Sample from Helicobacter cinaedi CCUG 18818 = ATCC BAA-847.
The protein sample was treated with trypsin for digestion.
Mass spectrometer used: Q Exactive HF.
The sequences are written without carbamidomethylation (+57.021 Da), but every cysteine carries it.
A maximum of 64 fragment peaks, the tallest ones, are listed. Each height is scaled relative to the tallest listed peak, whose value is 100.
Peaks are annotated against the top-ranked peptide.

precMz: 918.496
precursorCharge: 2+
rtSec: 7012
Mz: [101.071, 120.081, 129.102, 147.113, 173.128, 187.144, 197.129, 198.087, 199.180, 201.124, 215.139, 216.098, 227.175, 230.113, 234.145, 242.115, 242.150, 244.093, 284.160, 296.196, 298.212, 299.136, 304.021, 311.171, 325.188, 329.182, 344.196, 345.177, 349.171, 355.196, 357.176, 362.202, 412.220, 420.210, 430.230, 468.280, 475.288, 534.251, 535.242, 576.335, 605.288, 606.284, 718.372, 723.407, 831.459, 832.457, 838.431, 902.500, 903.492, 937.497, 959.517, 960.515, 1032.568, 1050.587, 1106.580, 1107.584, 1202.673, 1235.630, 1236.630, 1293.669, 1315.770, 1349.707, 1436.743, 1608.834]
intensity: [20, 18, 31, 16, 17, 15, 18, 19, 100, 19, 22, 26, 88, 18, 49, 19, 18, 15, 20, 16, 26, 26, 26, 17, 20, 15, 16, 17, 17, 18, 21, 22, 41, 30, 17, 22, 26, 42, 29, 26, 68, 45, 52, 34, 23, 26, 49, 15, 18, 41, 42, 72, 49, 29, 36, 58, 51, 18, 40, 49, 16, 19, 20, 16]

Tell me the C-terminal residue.
K, lysine.

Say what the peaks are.
101.07 immonium Q, 120.08 immonium F, 129.10 y1-H2O, 147.11 y1, 187.14 a2, 197.13 b2-H2O, 215.14 b2, 234.15 y2, 311.17 internal-QSI-H2O, 325.19 b3-H2O, 329.18 internal-QSI, 344.20 y3-H2O, 345.18 y3-NH3, 357.18 internal-INE, 362.20 y3, 412.22 b4-H2O, 430.23 b4, 475.29 y4, 576.34 y5, 723.41 y6, 838.43 y7, 937.50 y8, 1032.57 y9-H2O, 1050.59 y9, 1293.67 y11

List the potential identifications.
ITQSINELVDFTLQSK
How sure: confident, 99%